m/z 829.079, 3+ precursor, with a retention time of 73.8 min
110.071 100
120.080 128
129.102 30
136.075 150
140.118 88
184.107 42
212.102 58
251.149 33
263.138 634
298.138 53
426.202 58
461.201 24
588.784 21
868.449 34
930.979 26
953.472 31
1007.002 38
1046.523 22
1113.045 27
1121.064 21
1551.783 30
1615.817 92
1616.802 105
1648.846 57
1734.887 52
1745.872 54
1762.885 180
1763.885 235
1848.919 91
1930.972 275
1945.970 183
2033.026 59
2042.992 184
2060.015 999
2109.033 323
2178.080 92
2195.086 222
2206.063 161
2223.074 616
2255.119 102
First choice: NPPYDKGAFRIEINFPAEYPF, probability 90%
Monoisotopic mass: 2484.2114 Da; Explained intensity: 74%; Protein's organism: Bos taurus; Observed mass: 2484.215 Da
Peak annotations: 263.14 is y2 | 426.20 is y3 | 212.10 is b2 | 1615.82 is b14 | 1762.89 is b15 | 1930.97 is b17 | 2060.02 is b18 | 2223.07 is b19 | 1745.87 is b15-NH3 | 2042.99 is b18-NH3 | 2206.06 is b19-NH3 | 184.11 is a2 | 1734.89 is a15 | 2195.09 is a19 | 298.14 is int. PAE | 461.20 is int. PAEY | 120.08 is imm F | 136.08 is imm Y | 1763.89 is b15 13C

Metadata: Species sampled: Bos taurus. There was no protease digestion in this experiment.